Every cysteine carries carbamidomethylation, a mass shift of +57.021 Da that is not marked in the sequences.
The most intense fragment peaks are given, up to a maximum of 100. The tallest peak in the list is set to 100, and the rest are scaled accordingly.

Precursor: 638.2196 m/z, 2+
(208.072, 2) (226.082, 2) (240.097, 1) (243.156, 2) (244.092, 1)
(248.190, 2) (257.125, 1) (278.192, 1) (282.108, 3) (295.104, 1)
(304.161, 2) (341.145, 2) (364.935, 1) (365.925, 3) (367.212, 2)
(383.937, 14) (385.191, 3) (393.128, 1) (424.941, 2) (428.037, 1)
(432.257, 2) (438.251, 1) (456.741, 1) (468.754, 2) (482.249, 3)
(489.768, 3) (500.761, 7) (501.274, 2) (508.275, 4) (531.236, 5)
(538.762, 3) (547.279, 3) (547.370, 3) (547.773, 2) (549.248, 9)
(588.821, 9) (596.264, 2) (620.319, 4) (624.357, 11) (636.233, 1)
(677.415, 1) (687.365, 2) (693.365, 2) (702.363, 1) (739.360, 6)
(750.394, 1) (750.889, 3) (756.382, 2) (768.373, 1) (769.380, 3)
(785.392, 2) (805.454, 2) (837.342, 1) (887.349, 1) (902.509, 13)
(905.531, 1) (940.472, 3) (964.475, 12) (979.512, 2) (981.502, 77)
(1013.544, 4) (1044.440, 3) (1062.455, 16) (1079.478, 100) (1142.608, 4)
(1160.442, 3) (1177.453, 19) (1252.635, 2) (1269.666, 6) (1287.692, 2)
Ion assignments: y2 +ER at 304.16 | y3 +K at 432.26 | y4-H3PO4 at 501.27 | y5-H3PO4 at 687.37 | b3-H3PO4 at 393.13
Candidate: S[+79.9663]RS[+79.9663]WS[+79.9663]KER
Reliability: 0.80
Other contenders: anything else (0.20)

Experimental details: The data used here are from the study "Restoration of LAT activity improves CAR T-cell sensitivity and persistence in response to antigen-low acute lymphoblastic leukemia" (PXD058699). Sample source (organism): Homo sapiens. For digestion, trypsin was used. The instrument used was Q Exactive HF-X. Where isotope peaks gave a fragment's charge, it was converted to its singly charged m/z.